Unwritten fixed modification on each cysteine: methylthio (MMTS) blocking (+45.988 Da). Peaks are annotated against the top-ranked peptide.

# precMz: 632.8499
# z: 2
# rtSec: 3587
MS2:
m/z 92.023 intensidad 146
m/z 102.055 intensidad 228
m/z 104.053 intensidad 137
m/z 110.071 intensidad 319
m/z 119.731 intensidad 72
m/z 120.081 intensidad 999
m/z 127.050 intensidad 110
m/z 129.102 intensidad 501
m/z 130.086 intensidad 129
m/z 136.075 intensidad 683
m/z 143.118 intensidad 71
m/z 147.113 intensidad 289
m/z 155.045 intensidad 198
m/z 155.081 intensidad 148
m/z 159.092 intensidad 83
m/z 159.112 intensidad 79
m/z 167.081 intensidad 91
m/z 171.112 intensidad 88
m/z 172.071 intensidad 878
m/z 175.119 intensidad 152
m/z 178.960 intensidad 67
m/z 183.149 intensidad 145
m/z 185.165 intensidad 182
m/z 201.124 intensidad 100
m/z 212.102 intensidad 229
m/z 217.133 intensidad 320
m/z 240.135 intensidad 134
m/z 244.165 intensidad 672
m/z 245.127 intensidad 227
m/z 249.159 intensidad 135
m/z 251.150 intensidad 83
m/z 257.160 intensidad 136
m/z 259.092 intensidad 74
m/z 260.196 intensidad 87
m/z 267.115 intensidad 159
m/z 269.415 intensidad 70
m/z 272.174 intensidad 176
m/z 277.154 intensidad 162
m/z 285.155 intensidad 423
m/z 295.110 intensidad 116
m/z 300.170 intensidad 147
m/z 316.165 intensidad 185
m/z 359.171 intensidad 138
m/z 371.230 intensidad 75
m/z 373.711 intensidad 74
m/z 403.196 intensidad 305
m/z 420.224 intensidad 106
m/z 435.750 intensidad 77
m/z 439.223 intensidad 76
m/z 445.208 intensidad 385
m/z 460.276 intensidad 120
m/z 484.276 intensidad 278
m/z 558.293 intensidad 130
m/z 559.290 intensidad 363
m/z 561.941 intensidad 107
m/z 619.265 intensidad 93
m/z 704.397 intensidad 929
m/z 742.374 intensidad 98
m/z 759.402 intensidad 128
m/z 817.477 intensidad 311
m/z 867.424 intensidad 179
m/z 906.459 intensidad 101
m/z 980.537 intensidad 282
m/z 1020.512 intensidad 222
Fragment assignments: y1 +K at 147.113, y2 +I at 260.196, y4 +AE at 460.276, y6 +PF at 704.397, y7 +I at 817.477, y8 +Y at 980.537, b2 +GN at 172.071, b3 +L at 285.155, y1-H2O at 129.102, y1-NH3 at 130.086, y3-H2O at 371.230, b2-NH3 at 155.045, a3 at 257.160, internal-PFA at 316.165, internal-PFAE at 445.208, internal-PFAEI at 558.293, immonium E at 102.055, immonium F at 120.081, immonium Y at 136.075
Best match: GNLYIPFAEIK
Confidence: confident, 99%
Bonds covered: 7 of 10; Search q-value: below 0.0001; From protein: Cysteine proteinase COT44-like (LOC103506723, A0A1S3CWP8); Residues: 26-36; Taxon: Diaphorina citri; Observed mass: 1263.685 Da; Order not shown by the fragments: G1-N2, P6-F7, A8-E9

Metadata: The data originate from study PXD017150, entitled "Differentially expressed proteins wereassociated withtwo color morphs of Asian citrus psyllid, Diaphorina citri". Source organism: Diaphorina citri. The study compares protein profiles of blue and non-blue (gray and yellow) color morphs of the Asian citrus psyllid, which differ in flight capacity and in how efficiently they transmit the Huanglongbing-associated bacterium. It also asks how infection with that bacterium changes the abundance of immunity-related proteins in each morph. Proteins were proteolysed with trypsin. Instrument for these spectra: Q Exactive.